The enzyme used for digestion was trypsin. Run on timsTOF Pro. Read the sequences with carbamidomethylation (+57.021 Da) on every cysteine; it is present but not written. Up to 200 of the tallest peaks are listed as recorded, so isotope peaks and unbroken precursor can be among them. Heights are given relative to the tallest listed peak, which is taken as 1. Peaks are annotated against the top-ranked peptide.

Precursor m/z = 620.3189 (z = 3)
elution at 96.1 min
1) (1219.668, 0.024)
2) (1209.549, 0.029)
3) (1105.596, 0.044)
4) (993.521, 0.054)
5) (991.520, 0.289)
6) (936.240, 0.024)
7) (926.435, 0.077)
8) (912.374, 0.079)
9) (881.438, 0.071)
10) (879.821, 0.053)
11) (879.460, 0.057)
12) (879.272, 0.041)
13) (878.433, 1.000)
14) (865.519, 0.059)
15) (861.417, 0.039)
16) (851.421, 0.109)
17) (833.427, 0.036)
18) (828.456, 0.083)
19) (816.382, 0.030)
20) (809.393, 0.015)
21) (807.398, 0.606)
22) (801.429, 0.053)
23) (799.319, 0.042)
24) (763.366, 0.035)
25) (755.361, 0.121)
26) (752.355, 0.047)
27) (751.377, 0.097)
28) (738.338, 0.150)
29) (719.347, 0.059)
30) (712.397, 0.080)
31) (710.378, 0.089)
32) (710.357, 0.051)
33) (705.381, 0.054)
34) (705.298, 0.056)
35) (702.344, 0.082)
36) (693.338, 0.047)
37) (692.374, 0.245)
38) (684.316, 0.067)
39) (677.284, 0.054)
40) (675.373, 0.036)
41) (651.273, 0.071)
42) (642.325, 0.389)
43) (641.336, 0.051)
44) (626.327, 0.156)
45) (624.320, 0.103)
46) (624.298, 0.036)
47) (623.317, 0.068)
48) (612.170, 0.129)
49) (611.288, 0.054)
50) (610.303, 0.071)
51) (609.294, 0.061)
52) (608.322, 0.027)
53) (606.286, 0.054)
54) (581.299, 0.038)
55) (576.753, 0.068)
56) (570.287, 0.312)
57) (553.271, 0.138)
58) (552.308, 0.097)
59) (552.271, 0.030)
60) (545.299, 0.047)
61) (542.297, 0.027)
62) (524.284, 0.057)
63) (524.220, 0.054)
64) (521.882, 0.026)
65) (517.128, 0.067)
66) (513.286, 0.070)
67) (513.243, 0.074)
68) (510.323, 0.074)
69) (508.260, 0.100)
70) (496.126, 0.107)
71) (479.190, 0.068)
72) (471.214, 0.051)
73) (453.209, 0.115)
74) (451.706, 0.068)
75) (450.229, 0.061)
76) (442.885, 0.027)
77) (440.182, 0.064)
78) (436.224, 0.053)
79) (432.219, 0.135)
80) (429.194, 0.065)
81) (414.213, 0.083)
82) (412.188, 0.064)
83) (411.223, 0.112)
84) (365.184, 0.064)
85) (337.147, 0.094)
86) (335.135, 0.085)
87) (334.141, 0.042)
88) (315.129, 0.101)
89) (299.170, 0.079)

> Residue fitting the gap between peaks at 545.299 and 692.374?
The interval measures 147.075 and matches phenylalanine (F), residue mass 147.068.

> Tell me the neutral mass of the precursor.
1857.935 Da, where the mass equals 3 times (m/z − 1.00728).

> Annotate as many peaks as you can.
y_3 +QER 432.219
y_4 +I 545.299
y_5 +F 692.374
y_6 +D 807.398
y_7 +A 878.433
y_8 +L 991.520
b_4 471.214
b_5 +V 570.287
b_6 +A 641.336
b_7 +N 755.361
y_3-18 414.213
y_7-17 861.417
b_4-18 453.209
b_5-18 552.271
b_5-17 553.271
b_6-18 623.317
b_6-17 624.298
b_7-17 738.338
b_8-17 851.421
int(ANI) 299.170
int(ADF) 334.141

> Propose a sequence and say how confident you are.
EINNVANILADFIQER, 90%

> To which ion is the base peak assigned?
Ion: y_7. m/z: 878.433. Corresponds to the last 7 residues (ADFIQER), charge 1+.